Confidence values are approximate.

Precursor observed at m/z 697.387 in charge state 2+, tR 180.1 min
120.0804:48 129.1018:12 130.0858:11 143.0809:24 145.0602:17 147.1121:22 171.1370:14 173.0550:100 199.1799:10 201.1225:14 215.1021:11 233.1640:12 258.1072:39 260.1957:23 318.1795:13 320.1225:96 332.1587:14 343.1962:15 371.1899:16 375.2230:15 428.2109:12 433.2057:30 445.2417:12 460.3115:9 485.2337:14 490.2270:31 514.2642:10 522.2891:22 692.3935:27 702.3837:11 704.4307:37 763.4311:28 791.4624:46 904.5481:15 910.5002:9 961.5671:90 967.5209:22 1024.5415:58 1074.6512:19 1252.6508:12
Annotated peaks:
mz,ion
147.1121,y1 +K
260.1957,y2 +I
460.3115,y4 +SL
704.4307,y6 +PF
791.4624,y7 +S
904.5481,y8 +L
961.5671,y9 +G
1074.6512,y10 +L
173.0550,b1 +(carb)-E
320.1225,b2 +F
433.2057,b3 +L
490.2270,b4 +G
129.1018,y1-18
130.0858,y1-17
145.0602,a1
201.1225,internal LS
318.1795,internal FLG
332.1587,internal SPF
445.2417,internal LSPF
120.0804,imm(F)
Best candidate: (carb)-EFLGLSPFSLIK (99%)
Backbone bonds with an ion: 9 of 11 | Taxon: Homo sapiens | Residues the ladder does not order: P7-F8, S9-L10

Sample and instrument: Sample origin: Homo sapiens. Sample details: run type: fraction series; strain: HEK293; material: cells; dose: 1 mg peptide; fraction: 01. Enzyme: trypsin. Note that fragmentation was by HCD.